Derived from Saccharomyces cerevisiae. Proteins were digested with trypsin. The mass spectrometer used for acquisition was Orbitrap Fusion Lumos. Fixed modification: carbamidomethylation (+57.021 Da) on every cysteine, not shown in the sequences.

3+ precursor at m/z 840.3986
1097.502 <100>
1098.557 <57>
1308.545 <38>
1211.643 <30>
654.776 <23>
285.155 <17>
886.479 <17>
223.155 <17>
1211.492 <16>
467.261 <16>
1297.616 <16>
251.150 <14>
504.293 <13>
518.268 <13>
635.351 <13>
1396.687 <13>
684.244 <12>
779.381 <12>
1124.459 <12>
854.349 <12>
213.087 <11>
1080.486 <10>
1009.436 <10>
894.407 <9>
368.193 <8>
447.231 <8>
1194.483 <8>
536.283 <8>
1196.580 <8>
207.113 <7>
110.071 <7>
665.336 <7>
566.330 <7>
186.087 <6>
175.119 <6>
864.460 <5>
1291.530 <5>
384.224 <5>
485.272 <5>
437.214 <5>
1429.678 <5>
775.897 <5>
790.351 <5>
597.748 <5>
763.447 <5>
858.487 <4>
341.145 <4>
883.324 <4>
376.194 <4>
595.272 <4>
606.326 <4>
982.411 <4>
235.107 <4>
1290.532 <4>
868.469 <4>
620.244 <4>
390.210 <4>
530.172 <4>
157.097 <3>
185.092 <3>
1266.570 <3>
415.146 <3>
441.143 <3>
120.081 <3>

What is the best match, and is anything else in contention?
  SFLRPPSTPDLPSDDDNFAANSR 99%

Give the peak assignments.
1098.557  b10+
1308.545  y12+
1211.643  b11+
654.776  y12++
886.479  b8+
1211.492  y11+
504.293  b4+
518.268  y5+
779.381  y7+
1124.459  y10+
213.087  int(PD)
1009.436  y9+
894.407  y8+
447.231  y4+
207.113  a2+
665.336  y6+
186.087  int(AN)
175.119  y1+
1291.530  y12-NH3+
858.487  a8+
376.194  y3+
595.272  int(PPSTPD)
606.326  b11++
235.107  b2+
1290.532  y12-H2O+
868.469  b8-H2O+
530.172  int(PSDDD)
157.097  int(PS-CO)
185.092  int(PS)
415.146  int(PSDD)
120.081  Imm-F